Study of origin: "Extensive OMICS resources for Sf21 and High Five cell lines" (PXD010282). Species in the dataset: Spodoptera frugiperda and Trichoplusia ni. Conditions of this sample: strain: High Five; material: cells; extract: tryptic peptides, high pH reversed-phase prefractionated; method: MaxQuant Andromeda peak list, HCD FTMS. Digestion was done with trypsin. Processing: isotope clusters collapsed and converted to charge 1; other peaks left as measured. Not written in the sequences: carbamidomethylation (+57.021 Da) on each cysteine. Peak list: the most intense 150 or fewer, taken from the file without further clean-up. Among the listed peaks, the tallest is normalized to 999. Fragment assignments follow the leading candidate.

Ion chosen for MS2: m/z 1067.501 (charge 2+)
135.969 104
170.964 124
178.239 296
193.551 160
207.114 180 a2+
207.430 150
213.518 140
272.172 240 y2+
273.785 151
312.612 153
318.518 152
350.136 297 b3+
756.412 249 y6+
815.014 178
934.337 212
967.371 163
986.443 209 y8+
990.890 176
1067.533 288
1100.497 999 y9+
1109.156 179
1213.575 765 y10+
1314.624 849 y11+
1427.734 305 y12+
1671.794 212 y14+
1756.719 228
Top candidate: SFDLDELTINDDNQELPR
Chance of being right: 99%
Mods: none; Formula: C90H140N24O36; Share of listed intensity explained: 60%; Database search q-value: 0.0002; Residues the ladder does not order: S1-D3, D5-E6, N13-L16, P17-R18